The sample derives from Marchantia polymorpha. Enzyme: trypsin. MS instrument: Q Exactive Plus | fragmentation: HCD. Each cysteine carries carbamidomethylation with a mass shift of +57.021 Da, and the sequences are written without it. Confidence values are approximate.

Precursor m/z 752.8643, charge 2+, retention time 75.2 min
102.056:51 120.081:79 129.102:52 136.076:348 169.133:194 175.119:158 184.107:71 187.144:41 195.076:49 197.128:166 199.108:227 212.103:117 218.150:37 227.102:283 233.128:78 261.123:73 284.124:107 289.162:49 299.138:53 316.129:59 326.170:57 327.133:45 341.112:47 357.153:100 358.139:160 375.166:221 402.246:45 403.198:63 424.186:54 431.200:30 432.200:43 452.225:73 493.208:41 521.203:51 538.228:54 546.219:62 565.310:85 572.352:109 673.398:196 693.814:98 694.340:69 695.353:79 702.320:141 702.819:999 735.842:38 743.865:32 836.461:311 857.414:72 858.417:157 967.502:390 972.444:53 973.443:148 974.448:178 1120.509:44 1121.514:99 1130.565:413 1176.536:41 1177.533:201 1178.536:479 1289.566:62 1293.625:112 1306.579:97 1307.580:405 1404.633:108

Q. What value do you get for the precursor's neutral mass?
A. (m/z − 1.00728) × 2 = 1503.714 Da.

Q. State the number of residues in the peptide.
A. Residue count: 12.

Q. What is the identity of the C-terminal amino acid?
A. Arginine (R).

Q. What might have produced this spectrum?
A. NPYYMYTGIVQR 99%

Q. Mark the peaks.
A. y1 = 175.119 | y3 = 402.246 | y5 = 572.352 | y6 = 673.398 | y7 = 836.461 | y8 = 967.502 | y9 = 1130.565 | y10 = 1293.625 | b2 = 212.103 | b3 = 375.166 | b4 = 538.228 | b2-NH3 = 195.076 | b3-H2O = 357.153 | b3-NH3 = 358.139 | b4-NH3 = 521.203 | a2 = 184.107 | precursor-H2O^2 = 743.865 | int PYY = 424.186 | Imm-Y = 136.076
Probable co-eluting peptide: VPEGFDYELYNR (2+), giving b2 = 197.128 | y2 = 289.162 | b3 = 326.170 | y3 = 452.225 | y4 = 565.310 | y6 = 857.414 | y7 = 972.444 | y9 = 1176.536